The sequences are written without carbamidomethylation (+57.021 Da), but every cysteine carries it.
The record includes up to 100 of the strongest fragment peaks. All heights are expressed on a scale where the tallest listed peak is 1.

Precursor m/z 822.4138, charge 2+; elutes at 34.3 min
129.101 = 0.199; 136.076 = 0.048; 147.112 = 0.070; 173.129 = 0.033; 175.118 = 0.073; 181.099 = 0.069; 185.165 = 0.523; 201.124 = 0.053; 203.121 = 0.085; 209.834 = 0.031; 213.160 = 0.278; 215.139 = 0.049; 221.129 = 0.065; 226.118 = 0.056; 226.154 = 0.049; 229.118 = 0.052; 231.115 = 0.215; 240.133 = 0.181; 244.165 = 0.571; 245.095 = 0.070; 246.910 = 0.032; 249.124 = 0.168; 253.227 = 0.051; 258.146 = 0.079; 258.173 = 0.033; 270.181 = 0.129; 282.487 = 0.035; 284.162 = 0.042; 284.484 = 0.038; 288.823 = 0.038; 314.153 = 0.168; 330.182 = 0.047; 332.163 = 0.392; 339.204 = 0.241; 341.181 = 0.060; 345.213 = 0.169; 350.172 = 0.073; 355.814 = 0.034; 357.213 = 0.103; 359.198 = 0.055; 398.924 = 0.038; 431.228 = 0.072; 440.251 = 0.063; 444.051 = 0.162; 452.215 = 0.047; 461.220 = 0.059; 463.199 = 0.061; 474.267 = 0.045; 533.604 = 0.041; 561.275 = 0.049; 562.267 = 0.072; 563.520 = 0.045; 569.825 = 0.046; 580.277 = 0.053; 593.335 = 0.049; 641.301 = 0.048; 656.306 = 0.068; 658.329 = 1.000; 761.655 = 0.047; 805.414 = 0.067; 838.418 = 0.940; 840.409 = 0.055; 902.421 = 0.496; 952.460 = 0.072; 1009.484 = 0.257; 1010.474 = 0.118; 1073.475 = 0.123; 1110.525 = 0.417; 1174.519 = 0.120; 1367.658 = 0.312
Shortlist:
* VIGSITGNPM(ox)PGGSANR (0.99)
PTMs: oxidation on M10 | Chemical formula: C67H114N22O24S | Monoisotopic mass: 1642.8097 Da | Precursor error: +2.0 ppm | Explained intensity: 56% | Cleavages seen: 9 of 16 | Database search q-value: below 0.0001
Fragment matches: 175.118: y1, 185.165: a2, 213.160: b2, 240.133: internal IGS-H2O, 258.146: internal IGS, 270.181: b3, 339.204: b4-H2O, 357.213: b4, 561.275: y6, 641.301: y7-NH3, 658.329: y7, 838.418: y9-CH4SO, 902.421: y9, 952.460: y10-CH4SO, 1009.484: y11-CH4SO, 1073.475: y11, 1110.525: y12-CH4SO, 1174.519: y12, 1367.658: y15-CH4SO

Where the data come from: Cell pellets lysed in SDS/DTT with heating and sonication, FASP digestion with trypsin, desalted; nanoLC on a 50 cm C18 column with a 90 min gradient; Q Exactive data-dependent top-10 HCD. Sample conditions: material: cell pellet. The protease here was trypsin. Instrument | Q Exactive.